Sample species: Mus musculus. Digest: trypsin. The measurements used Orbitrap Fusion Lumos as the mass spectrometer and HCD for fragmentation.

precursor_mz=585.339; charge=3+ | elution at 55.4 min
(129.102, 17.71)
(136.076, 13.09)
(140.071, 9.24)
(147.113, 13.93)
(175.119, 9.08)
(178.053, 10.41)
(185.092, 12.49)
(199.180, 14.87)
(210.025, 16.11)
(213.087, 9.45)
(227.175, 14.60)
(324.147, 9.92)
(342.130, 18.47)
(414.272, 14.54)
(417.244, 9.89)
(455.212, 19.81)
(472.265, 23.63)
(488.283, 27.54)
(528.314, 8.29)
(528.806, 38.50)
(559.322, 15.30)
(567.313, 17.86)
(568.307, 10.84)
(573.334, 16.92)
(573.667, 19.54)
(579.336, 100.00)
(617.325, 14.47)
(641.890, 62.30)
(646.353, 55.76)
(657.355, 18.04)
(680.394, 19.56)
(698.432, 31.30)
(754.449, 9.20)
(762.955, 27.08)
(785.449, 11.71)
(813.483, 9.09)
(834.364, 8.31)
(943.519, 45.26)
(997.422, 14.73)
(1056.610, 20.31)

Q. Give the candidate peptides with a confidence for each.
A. QTELLLLGTKENPGLK, probability 0.99

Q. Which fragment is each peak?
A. {"579.336": "precursor-H2O^3", "641.890": "y12^2", "943.519": "y9", "528.806": "y10^2", "698.432": "y13^2", "762.955": "y14^2", "472.265": "y9^2", "1056.610": "y10", "455.212": "b4-NH3", "680.394": "b6-H2O", "342.130": "b3-NH3", "657.355": "y6", "567.313": "b5-H2O", "129.102": "y1-H2O", "199.180": "internal LL-CO", "227.175": "internal LL", "414.272": "y4", "147.113": "y1", "785.449": "y7", "213.087": "b2-NH3", "754.449": "y14-NH3^2", "813.483": "y15^2", "528.314": "y5"}